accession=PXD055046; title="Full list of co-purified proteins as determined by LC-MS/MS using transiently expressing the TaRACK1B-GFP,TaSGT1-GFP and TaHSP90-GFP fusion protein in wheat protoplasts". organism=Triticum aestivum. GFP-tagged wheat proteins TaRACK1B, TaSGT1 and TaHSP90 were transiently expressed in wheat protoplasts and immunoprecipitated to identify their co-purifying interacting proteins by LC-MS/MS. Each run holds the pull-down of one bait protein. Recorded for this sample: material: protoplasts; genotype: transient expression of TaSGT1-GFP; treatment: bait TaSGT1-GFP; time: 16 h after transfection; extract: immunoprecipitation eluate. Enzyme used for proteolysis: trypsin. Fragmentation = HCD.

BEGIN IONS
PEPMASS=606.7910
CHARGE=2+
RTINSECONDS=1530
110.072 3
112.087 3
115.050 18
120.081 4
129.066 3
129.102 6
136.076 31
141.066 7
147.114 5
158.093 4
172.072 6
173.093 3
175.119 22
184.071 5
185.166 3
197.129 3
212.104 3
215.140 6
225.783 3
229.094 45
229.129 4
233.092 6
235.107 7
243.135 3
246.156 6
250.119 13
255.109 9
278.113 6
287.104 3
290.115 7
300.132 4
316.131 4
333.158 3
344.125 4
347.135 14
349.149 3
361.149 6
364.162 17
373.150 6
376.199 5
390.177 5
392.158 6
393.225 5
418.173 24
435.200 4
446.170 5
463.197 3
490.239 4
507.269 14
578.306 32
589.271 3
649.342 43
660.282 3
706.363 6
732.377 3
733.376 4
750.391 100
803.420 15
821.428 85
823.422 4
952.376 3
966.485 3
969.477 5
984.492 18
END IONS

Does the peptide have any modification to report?
No, none.

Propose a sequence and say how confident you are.
  GGNYATAANFAR (99%)

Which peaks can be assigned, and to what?
imm(R-NH3) at 112.09; b2 at 115.05; imm(F) at 120.08; imm(Y) at 136.08; y1-NH3 at 158.09; int. GN at 172.07; int. AT at 173.09; y1 at 175.12; b3 at 229.09; y2-NH3 at 229.13; int. YA at 235.11; y2 at 246.16; int. NY-CO at 250.12; int. NY at 278.11; int. ANF at 333.16; int. NYA at 349.15; a4 at 364.16; y3-NH3 at 376.20; b4 at 392.16; y3 at 393.23; a5 at 435.20; b5-NH3 at 446.17; b5 at 463.20; y4-NH3 at 490.24; y4 at 507.27; y5 at 578.31; y6 at 649.34; y7-H2O at 732.38; y7 at 750.39; y8-H2O at 803.42; y8 at 821.43; y9-H2O at 966.49; y9 at 984.49

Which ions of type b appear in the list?
b2, b3, b4 and b5.

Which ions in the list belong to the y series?
y1, y2, y3, y4, y5, y6, y7, y8 and y9.

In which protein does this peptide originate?
Coatomer subunit alpha (LOC123099147, A0A3B6JS61), residues 1186 to 1197 (not unique: other genes encoding it, 2).

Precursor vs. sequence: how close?
The theoretical value, m/z 606.7914, yields a relative error of -0.7 ppm.